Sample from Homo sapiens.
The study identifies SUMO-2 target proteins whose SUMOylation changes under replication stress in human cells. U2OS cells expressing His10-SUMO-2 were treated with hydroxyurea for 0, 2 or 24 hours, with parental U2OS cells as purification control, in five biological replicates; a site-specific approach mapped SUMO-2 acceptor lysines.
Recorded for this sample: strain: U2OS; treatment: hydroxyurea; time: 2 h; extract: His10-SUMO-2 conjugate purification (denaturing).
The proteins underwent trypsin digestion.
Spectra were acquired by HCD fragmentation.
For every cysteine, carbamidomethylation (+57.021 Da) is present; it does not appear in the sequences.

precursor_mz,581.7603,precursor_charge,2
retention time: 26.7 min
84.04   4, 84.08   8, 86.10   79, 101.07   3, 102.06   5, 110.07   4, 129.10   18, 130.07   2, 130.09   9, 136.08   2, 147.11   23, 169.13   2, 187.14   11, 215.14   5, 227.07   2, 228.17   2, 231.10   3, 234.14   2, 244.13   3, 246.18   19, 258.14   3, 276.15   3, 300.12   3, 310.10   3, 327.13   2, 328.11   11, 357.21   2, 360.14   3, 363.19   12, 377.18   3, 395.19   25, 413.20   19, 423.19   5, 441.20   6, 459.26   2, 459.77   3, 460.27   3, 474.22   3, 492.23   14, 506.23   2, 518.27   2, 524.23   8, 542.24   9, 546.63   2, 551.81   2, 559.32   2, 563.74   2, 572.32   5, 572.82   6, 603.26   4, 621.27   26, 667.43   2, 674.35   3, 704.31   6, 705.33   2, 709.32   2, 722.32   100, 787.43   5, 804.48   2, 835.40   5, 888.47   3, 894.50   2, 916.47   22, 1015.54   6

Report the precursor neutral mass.
The expression (m/z − 1.00728) × 2 evaluates to 1161.506 Da.

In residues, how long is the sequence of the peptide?
10 amino acid residues.

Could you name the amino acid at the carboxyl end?
Lysine, written K.

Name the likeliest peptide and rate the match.
(-17.03)-QDTITEESEK (99%)

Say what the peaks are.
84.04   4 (a1), 84.08   8 (imm K-NH3), 86.10   79 (imm L/I), 101.07   3 (imm Q), 102.06   5 (imm E), 110.07   4 (?), 129.10   18 (y1-H2O), 130.07   2 (?), 130.09   9 (y1-NH3), 136.08   2 (?), 147.11   23 (y1), 169.13   2 (?), 187.14   11 (TI-CO internal), 215.14   5 (TI internal), 227.07   2 (b2), 228.17   2 (?), 231.10   3 (TE internal), 234.14   2 (?), 244.13   3 (?), 246.18   19 (?), 258.14   3 (y2-H2O), 276.15   3 (y2), 300.12   3 (a3), 310.10   3 (b3-H2O), 327.13   2 (?), 328.11   11 (b3), 357.21   2 (?), 360.14   3 (TEE internal), 363.19   12 (y3), 377.18   3 (?), 395.19   25 (?), 413.20   19 (a4), 423.19   5 (b4-H2O), 441.20   6 (b4), 459.26   2 (?), 459.77   3 (?), 460.27   3 (?), 474.22   3 (y4-H2O), 492.23   14 (y4), 506.23   2 (?), 518.27   2 (?), 524.23   8 (b5-H2O), 542.24   9 (b5), 546.63   2 (?), 551.81   2 (?), 559.32   2 (?), 563.74   2 (?), 572.32   5 (?), 572.82   6 (?), 603.26   4 (y5-H2O), 621.27   26 (y5), 667.43   2 (?), 674.35   3 (?), 704.31   6 (y6-H2O), 705.33   2 (?), 709.32   2 (?), 722.32   100 (y6), 787.43   5 (?), 804.48   2 (?), 835.40   5 (y7), 888.47   3 (?), 894.50   2 (?), 916.47   22 (?), 1015.54   6 (?)

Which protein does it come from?
Pre-mRNA cleavage complex 2 protein Pcf11 (PCF11, O94913), residues 457 to 466.